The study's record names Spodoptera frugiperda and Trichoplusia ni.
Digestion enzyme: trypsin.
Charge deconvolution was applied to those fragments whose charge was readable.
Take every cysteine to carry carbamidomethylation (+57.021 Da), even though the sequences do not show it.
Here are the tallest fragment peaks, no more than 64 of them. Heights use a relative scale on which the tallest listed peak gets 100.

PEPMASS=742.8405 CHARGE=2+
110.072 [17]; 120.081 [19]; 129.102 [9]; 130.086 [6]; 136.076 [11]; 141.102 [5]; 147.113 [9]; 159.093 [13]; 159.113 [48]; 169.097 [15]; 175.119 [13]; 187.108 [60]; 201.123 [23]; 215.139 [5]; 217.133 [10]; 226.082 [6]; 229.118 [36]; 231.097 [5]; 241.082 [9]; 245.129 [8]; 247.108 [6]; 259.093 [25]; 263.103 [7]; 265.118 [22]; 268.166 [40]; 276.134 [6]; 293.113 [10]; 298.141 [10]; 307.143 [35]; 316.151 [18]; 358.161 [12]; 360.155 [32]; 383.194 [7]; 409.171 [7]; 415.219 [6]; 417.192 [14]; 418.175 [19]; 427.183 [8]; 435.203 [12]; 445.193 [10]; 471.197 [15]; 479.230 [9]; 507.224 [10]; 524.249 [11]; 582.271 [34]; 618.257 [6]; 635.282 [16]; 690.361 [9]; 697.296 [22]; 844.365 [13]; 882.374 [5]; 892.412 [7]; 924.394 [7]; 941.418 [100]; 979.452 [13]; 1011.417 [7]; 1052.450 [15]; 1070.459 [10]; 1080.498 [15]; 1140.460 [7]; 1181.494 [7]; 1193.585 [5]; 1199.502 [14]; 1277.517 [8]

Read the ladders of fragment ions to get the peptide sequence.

Precursor m/z = 742.8405, charge = 2+, neutral mass = 1483.666 Da.

Take water plus a proton (19.018) as the start and read the y series from the C-terminus:
y1 147.113: +128.095 = K
y2 307.143: +160.030 = C(+57.02)
y3 435.203: +128.060 = Q
y4 582.271: +147.068 = F
y5 697.296: +115.025 = D
y6 844.365: +147.069 = F
y7 941.418: +97.053 = P
y8 1070.459: +129.041 = E
y9 1199.502: +129.043 = E
How far from the last y ion to MH+? 285.17 = a stretch of undetermined residues

b series read N-terminus first; origin at a proton (1.007):
b2 187.108: +186.101 = a gap, perhaps S + V
b4 415.219: +228.111 = a gap, perhaps D + L/I, or E + V, or M + P

The complement of y 1199.502 lies 99.07 from b 187.108: V

So far the sequence reads <gap 186.101>VEEPFDFQCK, with masses in place of the unread parts.

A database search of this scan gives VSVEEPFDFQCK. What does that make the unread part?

VS weighs 186.100, for the gap of 186.101.
The whole peptide comes to 1483.665 Da, against 1483.666 measured.

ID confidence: 99%
Assigned peaks: y1 = 147.113 | y2 = 307.143 | y3 = 435.203 | y4 = 582.271 | y5 = 697.296 | y6 = 844.365 | y7 = 941.418 | y8 = 1070.459 | y9 = 1199.502 | b2 = 187.108 | b4 = 415.219 | y1-H2O = 129.102 | y1-NH3 = 130.086 | y3-H2O = 417.192 | y3-NH3 = 418.175 | y7-NH3 = 924.394 | y8-H2O = 1052.450 | y9-H2O = 1181.494 | b2-H2O = 169.097 | b3-H2O = 268.166 | a2 = 159.113 | internal VE-CO = 201.123 | internal PF-CO = 217.133 | internal VE = 229.118 | internal EE-CO = 231.097 | internal EE-H2O = 241.082 | internal PF = 245.129 | internal EE = 259.093 | internal FD = 263.103 | internal FQ = 276.134 | internal SVE-H2O = 298.141 | internal SVE = 316.151 | internal VEE = 358.161 | internal PFD = 360.155 | internal SVEE = 445.193 | internal PFDF = 507.224 | internal PFDFQ = 635.282 | immonium F = 120.081